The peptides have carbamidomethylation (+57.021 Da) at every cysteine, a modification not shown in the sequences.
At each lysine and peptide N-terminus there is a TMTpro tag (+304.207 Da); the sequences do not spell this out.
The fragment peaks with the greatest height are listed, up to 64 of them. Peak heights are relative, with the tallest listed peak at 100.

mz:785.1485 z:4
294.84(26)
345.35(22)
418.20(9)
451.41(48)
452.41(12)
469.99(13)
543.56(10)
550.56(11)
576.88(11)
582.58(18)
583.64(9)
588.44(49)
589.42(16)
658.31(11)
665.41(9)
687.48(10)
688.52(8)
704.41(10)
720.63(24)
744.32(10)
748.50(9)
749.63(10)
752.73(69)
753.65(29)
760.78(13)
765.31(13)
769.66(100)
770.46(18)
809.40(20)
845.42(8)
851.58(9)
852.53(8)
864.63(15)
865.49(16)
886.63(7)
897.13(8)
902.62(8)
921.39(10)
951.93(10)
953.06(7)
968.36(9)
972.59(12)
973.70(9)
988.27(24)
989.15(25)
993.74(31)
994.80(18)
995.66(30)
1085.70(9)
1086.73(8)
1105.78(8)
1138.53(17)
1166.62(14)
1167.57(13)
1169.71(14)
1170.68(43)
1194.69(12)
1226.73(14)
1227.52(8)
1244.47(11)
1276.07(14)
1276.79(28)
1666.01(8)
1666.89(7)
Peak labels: {"294.84": "y2++", "418.20": "b1+", "451.41": "y1+", "452.41": "y1+ isotope", "576.88": "y12+++", "582.58": "y7++", "588.44": "y2+", "589.42": "y2+ isotope", "658.31": "y14+++", "665.41": "b3+", "687.48": "y3+", "749.63": "b10++", "752.73": "y10++", "851.58": "b4+", "864.63": "y12++", "988.27": "b14++", "1138.53": "a7+", "1166.62": "b7+", "1169.71": "b17++", "1276.07": "b19++"}
Likeliest peptide: ICSWSLDMLSHPQDSM[Oxidation]ELVHK
Est. probability: 0.95
Precursor error: +0.3 ppm | Explained intensity: 36% | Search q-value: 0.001 | Organism: Homo sapiens | Residues whose order the peaks leave open: C2-S3, S5-D7, M8-L9, P12-D14, S15-E17

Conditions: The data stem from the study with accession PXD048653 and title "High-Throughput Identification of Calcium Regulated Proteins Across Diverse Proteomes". Source species: Homo sapiens. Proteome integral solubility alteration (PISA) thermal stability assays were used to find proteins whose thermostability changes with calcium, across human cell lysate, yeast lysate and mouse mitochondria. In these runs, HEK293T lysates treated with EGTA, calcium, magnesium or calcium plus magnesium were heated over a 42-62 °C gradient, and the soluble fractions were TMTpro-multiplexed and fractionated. Sample details: strain: HEK293T; material: cell lysate, soluble fraction after heating; treatment: thermal gradient 42-62 °C (PISA); fraction: 2. Digestion protease: trypsin. Which instrument and fragmentation? Orbitrap Eclipse and CID. The fragment scans are low resolution (about ±0.5 m/z).